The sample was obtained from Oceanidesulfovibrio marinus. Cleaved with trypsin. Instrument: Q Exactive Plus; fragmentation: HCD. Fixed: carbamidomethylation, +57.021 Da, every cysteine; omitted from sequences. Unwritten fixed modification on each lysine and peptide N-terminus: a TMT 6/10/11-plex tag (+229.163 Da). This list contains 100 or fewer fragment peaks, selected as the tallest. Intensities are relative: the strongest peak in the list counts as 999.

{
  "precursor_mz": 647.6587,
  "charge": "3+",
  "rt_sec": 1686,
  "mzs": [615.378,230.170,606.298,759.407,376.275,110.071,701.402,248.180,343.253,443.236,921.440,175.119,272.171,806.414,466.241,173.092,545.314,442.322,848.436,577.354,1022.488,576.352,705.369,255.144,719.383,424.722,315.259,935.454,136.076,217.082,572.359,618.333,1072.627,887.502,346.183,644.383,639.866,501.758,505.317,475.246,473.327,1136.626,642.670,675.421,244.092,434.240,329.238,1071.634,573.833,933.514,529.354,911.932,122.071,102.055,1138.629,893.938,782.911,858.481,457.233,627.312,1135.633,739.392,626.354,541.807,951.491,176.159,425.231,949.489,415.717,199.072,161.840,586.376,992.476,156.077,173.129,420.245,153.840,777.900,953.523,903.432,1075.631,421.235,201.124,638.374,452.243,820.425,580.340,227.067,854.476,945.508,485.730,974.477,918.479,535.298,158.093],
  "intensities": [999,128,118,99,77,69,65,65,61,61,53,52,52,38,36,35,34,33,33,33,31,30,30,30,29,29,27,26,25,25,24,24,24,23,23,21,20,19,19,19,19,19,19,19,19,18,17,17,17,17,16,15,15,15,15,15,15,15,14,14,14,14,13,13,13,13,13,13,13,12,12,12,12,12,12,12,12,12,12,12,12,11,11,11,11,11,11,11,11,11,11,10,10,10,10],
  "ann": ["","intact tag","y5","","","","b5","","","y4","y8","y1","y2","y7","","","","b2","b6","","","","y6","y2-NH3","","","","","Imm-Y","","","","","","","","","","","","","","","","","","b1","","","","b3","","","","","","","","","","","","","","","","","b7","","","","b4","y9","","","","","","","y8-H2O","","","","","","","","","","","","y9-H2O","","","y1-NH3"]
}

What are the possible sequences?
VLSGN(+0.98)M(+15.99)TADTVYGNPR (confidence 99%)

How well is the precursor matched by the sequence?
The error is +1.6 ppm, given a calculated m/z of 647.6577.

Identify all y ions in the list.
y1, y2, y4, y5, y6, y7, y8 and y9.